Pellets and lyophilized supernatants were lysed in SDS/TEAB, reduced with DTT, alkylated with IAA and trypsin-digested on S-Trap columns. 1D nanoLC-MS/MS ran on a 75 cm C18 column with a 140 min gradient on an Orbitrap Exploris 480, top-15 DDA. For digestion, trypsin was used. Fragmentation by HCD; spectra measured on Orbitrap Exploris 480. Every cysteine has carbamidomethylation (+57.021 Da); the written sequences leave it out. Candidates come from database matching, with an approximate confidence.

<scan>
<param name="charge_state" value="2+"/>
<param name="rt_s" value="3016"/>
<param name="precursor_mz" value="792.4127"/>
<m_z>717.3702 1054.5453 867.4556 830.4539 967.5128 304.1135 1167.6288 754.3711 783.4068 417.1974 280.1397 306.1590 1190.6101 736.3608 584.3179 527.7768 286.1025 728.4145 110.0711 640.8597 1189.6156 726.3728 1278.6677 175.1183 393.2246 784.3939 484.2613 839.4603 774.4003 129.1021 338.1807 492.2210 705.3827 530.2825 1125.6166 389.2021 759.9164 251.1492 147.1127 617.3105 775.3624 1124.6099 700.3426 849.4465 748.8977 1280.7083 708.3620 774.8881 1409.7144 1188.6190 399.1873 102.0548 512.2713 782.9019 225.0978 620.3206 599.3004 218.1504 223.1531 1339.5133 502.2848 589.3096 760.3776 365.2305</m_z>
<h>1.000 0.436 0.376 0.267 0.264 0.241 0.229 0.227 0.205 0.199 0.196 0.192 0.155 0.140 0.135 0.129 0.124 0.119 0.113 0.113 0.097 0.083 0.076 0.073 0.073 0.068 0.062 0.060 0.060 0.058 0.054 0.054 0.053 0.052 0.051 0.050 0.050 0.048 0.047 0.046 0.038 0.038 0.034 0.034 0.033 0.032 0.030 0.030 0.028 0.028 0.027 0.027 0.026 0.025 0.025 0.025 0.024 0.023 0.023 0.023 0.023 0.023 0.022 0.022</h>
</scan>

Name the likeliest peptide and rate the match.
SSEILSHIPKGEMR - 99%

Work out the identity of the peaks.
102.05 is imm. E; 110.07 is imm. H; 175.12 is y1; 223.15 is int(HI-28); 225.10 is int(SH); 251.15 is int(HI); 286.10 is b3-18; 304.11 is b3; 306.16 is y2; 338.18 is int(LSH); 389.20 is a4; 399.19 is b4-18; 417.20 is b4; 484.26 is y8(2+); 492.22 is y4; 502.28 is a5; 512.27 is b5-18; 527.78 is y9(2+); 530.28 is b5; 584.32 is y10(2+); 599.30 is b6-18; 617.31 is b6; 620.32 is y5; 640.86 is y11(2+); 700.34 is y6-17; 705.38 is y12(2+); 717.37 is y6; 726.37 is a7; 736.36 is b7-18; 748.90 is y13(2+); 754.37 is b7; 783.41 is parent-18(2+); 830.45 is y7; 839.46 is a8; 849.45 is b8-18; 867.46 is b8; 967.51 is y8; 1054.55 is y9; 1167.63 is y10; 1278.67 is b12; 1280.71 is y11; 1409.71 is b13